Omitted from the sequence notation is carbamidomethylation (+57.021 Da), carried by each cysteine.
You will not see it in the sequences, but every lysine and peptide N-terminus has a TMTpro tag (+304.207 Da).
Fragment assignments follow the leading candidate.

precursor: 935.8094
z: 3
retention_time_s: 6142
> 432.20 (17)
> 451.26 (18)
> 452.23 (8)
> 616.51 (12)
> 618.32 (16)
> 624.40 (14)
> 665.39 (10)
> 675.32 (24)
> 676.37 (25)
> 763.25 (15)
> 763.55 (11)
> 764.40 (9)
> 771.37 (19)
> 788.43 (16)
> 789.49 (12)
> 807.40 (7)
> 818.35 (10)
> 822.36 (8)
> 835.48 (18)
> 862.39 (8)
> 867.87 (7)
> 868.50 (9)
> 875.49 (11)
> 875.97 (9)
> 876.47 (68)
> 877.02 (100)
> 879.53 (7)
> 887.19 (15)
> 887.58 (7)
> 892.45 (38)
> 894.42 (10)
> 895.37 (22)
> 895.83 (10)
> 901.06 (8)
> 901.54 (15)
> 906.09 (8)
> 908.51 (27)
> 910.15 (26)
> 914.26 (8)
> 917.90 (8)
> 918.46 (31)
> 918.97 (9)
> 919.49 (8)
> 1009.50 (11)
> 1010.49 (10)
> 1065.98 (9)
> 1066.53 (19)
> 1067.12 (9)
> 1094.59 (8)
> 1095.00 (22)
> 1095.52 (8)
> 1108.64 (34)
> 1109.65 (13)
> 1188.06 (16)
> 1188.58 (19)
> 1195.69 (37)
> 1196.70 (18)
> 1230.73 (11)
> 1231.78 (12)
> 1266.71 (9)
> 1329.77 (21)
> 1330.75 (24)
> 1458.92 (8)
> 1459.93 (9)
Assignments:
mz,ion
432.20,y3
618.32,y4
665.39,y11-H2O²⁺ or b9²⁺
675.32,y5
771.37,y6-NH3
788.43,y6
875.49,b5
892.45,y15-H2O²⁺
901.54,y15²⁺
1009.50,b15²⁺
1066.53,b16²⁺
1094.59,b17²⁺
1188.06,b18²⁺
1230.73,b8
1329.77,b9
1458.92,b10
Peptide: TELVQELLVEDADEELGWQER (high)
Modified residues: only the fixed ones | Precursor error: +0.8 ppm | Intensity explained: 25% | Cleavages seen: 9 of 20 | Protein match: Transcriptional regulator WhiB (whiB, A0A291Q9P5) | Organism: Streptomyces formicae | Neutral mass: 2804.406 Da

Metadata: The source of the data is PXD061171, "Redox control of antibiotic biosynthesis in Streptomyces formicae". organism=Streptomyces formicae. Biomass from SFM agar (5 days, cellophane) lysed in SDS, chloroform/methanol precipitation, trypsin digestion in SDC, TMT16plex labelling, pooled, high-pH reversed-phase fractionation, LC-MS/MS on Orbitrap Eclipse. Sample conditions: material: whole-cell biomass; medium: SFM agar; time: 5 days growth. Protein digestion was performed with trypsin. MS2 spectra: CID, acquired on Orbitrap Eclipse. Fragment tolerance: 0.5 m/z.